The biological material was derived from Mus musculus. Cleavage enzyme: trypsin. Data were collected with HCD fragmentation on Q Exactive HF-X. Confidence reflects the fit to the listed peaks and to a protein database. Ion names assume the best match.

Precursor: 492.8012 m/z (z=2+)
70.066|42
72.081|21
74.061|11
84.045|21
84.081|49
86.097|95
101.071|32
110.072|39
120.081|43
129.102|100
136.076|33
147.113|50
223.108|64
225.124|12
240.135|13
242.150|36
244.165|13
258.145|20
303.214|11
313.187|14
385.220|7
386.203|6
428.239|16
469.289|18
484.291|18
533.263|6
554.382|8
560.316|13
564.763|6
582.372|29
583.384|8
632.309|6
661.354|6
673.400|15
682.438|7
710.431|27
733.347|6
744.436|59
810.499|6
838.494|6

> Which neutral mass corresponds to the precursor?
983.588 Da, calculated as (m/z − 1.00728) × 2.

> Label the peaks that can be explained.
y1 +K = 147.113, b4 = 469.289, b5 +L = 582.372, b6 +Q = 710.431, b7 +Q = 838.494, y1-H2O = 129.102, y2-NH3 = 258.145, y3-H2O = 385.220, y3-NH3 = 386.203, a6 = 682.438, a7 = 810.499, parent-NH3^2 = 484.291, internal QLA = 313.187, imm. Q-NH3 = 84.045, imm. K-NH3 = 84.081, imm. L/I = 86.097, imm. Q = 101.071

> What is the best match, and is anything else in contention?
RQLALQQK, strong, 95%

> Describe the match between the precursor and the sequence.
+0.2 ppm, based on a calculated m/z of 492.8011.

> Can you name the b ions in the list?
b4, b5, b6 and b7.